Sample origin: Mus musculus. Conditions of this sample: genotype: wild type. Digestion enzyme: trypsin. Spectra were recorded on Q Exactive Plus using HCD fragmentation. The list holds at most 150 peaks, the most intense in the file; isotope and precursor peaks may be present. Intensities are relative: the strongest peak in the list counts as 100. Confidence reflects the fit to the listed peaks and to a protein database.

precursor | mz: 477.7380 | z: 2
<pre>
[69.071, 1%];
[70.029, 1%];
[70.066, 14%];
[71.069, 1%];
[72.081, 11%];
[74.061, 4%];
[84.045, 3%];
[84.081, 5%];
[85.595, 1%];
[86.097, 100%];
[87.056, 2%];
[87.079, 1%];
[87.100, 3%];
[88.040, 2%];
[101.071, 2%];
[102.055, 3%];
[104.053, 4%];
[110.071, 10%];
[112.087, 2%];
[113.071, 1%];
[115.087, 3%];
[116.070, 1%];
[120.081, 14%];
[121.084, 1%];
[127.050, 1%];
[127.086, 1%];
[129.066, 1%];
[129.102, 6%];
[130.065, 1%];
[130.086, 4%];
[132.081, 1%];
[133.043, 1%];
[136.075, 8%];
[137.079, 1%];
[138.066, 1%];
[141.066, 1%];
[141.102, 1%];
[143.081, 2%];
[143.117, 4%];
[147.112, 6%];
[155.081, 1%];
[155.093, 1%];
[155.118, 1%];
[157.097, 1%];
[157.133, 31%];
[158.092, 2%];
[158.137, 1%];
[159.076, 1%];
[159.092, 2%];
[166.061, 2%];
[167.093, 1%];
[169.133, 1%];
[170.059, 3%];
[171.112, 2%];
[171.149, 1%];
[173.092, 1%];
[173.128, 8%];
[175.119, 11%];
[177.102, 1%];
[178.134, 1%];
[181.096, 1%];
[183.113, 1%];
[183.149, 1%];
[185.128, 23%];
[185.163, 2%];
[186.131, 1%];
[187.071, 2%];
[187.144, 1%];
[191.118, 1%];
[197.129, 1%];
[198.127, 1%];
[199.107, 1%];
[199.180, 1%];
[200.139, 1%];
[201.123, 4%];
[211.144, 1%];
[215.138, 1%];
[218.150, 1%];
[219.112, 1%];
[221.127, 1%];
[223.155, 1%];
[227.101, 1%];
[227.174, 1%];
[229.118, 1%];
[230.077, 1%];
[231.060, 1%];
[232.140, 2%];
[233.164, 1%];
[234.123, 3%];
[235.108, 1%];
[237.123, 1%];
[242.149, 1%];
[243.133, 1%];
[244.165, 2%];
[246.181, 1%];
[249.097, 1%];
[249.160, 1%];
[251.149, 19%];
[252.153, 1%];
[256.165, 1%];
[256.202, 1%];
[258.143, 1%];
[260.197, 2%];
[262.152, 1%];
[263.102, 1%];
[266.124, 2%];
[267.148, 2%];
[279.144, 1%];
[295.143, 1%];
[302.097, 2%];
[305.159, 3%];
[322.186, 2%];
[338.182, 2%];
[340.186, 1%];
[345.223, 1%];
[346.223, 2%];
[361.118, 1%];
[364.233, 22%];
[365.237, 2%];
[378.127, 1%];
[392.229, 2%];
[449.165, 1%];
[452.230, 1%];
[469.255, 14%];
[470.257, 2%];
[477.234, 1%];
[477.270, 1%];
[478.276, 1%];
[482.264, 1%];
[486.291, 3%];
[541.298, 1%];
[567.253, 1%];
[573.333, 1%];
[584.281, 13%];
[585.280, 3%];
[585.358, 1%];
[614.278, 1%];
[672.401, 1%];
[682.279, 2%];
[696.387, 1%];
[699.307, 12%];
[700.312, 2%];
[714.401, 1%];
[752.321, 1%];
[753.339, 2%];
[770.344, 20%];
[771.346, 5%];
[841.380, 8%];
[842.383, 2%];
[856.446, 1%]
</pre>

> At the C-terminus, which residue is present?
Arginine, symbol R.

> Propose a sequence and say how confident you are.
1) LAAN[+0.9840]DFFR (0.99)

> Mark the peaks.
86.097 [imm(L/I)], 157.133 [a2], 185.128 [b2], 770.344 [y6], 469.255 [y3], 120.081 [imm(F)], 584.281 [y4], 699.307 [y5], 175.119 [y1], 841.380 [y7], 771.346 [y6 isotope], 87.100 [imm(L/I) isotope], 115.087 [internal AA-CO], 305.159 [y2-NH3], 585.280 [y4 isotope], 842.383 [y7 isotope], 158.092 [y1-NH3], 700.312 [y5 isotope], 112.087 [imm(R-NH3)], 322.186 [y2], 470.257 [y3 isotope], 682.279 [y5-NH3], 88.040 [imm(D)], 143.081 [internal AA], 302.097 [internal AN[+0.9840]D], 187.071 [internal AN[+0.9840]], 267.148 [internal FF-CO], 158.137 [a2 isotope], 159.076 [internal AN[+0.9840]-CO], 452.230 [y3-NH3], 231.060 [internal N[+0.9840]D], 378.127 [internal N[+0.9840]DF], 121.084 [imm(F) isotope], 186.131 [b2 isotope], 256.165 [b3], 235.108 [internal DF-CO], 295.143 [internal FF], 567.253 [y4-NH3], 449.165 [internal AN[+0.9840]DF], 263.102 [internal DF]